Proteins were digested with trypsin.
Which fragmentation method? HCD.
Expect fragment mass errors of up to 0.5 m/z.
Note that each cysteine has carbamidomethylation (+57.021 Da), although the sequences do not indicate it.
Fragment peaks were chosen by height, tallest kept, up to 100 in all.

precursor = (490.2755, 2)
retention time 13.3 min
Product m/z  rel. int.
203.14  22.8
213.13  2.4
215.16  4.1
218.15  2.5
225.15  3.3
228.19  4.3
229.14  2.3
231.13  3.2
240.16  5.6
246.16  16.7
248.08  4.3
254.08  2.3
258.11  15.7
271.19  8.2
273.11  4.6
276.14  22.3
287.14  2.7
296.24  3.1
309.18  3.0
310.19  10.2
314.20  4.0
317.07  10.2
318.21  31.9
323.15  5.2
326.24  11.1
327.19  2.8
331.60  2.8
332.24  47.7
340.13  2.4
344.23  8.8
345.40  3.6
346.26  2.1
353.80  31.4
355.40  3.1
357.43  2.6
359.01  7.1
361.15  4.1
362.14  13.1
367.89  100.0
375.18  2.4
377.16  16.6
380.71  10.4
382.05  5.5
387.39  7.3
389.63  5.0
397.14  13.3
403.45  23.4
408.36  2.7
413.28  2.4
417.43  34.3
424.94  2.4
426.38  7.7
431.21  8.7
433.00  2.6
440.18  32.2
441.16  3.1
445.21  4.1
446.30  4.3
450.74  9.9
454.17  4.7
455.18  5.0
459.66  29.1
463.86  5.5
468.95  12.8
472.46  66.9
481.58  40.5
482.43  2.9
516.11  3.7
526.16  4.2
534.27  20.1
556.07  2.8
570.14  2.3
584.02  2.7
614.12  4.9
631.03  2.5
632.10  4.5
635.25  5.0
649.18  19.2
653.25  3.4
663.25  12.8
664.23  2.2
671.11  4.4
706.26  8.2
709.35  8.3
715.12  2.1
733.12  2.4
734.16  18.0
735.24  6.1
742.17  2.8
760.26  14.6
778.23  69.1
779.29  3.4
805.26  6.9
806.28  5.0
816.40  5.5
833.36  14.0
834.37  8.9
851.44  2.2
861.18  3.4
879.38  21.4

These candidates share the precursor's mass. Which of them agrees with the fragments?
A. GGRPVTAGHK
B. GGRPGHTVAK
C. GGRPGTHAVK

GGRPGTHAVK (C). Matched b and y fragment ions: 7 for A, 14 for B and 16 for C.

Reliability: 0.99
Explained peaks:
- y2, 246.16
- b3-NH3, 254.08
- b3, 271.19
- y3, 317.07
- b7 2+, 332.24
- a4, 340.13
- b4 or b8 2+, 367.89
- b9 2+, 417.43
- y4, 454.17
- p-H2O 2+, 481.58
- b6, 526.16
- b7, 663.25
- b7 isotope, 664.23
- y7, 709.35
- b8, 734.16
- b8 isotope, 735.24
- b9, 833.36
- b9 isotope, 834.37